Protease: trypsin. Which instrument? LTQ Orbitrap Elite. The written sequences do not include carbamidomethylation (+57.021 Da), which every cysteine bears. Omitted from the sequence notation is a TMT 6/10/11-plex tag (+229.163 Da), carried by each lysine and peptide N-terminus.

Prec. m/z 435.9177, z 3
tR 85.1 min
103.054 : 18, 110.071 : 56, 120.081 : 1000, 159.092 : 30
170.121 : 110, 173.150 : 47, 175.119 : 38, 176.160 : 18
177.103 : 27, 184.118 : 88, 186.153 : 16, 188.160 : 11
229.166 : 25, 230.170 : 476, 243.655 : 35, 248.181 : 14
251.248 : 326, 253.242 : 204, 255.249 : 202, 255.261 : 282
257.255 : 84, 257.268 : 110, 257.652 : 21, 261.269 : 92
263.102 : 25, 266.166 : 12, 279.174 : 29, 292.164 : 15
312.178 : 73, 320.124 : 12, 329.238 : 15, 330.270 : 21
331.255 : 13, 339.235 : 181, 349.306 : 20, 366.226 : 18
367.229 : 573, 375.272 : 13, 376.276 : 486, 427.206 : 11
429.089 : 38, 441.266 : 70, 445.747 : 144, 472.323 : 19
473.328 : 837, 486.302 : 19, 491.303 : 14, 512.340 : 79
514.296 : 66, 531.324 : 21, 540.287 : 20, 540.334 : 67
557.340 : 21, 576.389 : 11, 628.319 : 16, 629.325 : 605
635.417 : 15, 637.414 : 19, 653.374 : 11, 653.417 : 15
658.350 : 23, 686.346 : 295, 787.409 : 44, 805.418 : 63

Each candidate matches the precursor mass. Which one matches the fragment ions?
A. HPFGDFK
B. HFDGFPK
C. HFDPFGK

HFDGFPK, option B. Series b and y, matched ions: 3 for A, 8 for B and 6 for C.

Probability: 0.95
Peak annotations:
y1 +K 376.276
y2 +P 473.328
b1 +H 367.229
b1++ 184.118
b2 +F 514.296
b2++ 257.652
b3 +D 629.325
b4 +G 686.346
a1 339.235
a2 486.302
a4 658.350
p++ 653.374
internal FD 263.102
internal FDG 320.124
H immonium 110.071
F immonium 120.081
intact tag 230.170